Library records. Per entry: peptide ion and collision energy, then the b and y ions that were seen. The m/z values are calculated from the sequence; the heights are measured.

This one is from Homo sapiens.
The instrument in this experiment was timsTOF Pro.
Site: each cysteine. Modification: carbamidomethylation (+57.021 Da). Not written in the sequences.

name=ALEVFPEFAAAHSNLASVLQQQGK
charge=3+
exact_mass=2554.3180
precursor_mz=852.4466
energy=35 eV
#|mass|RA [%]|annotation
1|314.171|56|b3+
2|413.239|74|b4+
3|560.308|100|b5+
4|588.310|53|y5+
5|800.462|49|y7+
6|949.990|62|y18++
7|998.516|71|y19++
8|1072.050|85|y20++
9|1075.546|45|b10+
10|1121.584|47|y21++
11|1186.106|51|y22++

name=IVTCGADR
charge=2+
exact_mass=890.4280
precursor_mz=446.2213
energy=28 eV
#|mass|RA [%]|annotation
1|290.146|20|y2+
2|418.204|20|y4+
3|578.235|15|y5+
4|602.297|20|b6+
5|679.283|100|y6+
6|778.351|28|y7+

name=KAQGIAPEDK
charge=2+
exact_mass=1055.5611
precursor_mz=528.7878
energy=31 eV
#|mass|RA [%]|annotation
1|262.140|51|y2+
2|328.198|100|b3+
3|385.219|52|b4+
4|488.235|60|y4+
5|498.303|37|b5+
6|559.272|48|y5+
7|569.341|27|b6+
8|729.378|79|y7+
9|795.436|24|b8+
10|857.436|25|y8+
11|910.463|47|b9+
12|928.473|38|y9+

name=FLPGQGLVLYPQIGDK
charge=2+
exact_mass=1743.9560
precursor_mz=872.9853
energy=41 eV
#|mass|RA [%]|annotation
1|261.160|51|b2+
2|319.161|48|y3+
3|432.245|70|y4+
4|543.293|47|b5+
5|560.304|34|y5+
6|600.314|100|b6+
7|657.357|83|y6+
8|713.398|32|b7+
9|812.466|69|b8+
10|820.420|55|y7+
11|925.551|27|b9+
12|933.504|30|y8+
13|1032.572|22|y9+
14|1088.614|14|b10+
15|1145.656|33|y10+
16|1202.678|37|y11+
17|1484.811|28|y14+

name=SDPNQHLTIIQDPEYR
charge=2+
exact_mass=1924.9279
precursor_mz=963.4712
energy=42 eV
#|mass|RA [%]|annotation
1|542.221|51|b5+
2|564.278|100|y4+
3|679.279|50|b6+
4|679.305|40|y5+
5|792.363|73|b7+
6|807.363|43|y6+
7|920.447|42|y7+
8|1033.531|41|y8+
9|1134.579|14|y9+
10|1362.665|63|b12+

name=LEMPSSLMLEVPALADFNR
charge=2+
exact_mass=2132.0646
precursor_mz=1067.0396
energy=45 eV
#|mass|RA [%]|annotation
1|558.259|44|b5+
2|645.291|77|b6+
3|735.378|61|y6+
4|758.375|88|b7+
5|903.468|47|y8+
6|1002.500|40|b9+
7|1002.537|100|y9+
8|1131.542|55|b10+
9|1131.579|21|y10+
10|1230.611|33|b11+
11|1662.852|27|y15+

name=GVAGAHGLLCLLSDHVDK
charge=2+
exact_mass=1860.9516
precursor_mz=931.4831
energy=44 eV
#|mass|RA [%]|annotation
1|493.252|57|b6+
2|498.267|100|y4+
3|550.273|28|b7+
4|613.294|47|y5+
5|663.357|47|b8+
6|700.326|46|y6+
7|776.441|42|b9+
8|813.410|35|y7+
9|926.494|6|y8+
10|1086.525|32|y9+
11|1162.640|35|b12+
12|1199.609|6|y10+
13|1249.672|13|b13+
14|1312.693|47|y11+
15|1364.699|29|b14+
16|1369.714|32|y12+
17|1506.773|43|y13+

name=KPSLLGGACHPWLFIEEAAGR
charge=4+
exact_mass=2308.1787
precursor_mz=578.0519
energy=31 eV
#|mass|RA [%]|annotation
1|313.187|69|b3+
2|374.215|100|y4+
3|503.257|54|y5+
4|539.355|25|b5+
5|559.792|66|b11++
6|632.300|83|y6+
7|652.832|75|b12++
8|709.374|73|b13++
9|713.367|21|y12++
10|839.450|77|b15++

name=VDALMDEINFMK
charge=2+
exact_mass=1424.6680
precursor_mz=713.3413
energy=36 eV
#|mass|RA [%]|annotation
1|286.140|86|b3+
2|399.224|75|b4+
3|539.265|46|y4+
4|645.291|50|b6+
5|652.349|55|y5+
6|781.391|62|y6+
7|896.418|100|y7+
8|1027.459|91|y8+
9|1326.607|46|y11+

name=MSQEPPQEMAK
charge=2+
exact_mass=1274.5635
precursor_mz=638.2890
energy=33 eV
#|mass|RA [%]|annotation
1|347.138|69|b3+
2|476.181|45|b4+
3|703.344|100|y6+
4|800.397|92|y7+
5|927.388|67|b8+
6|929.440|47|y8+
7|1144.530|60|y10+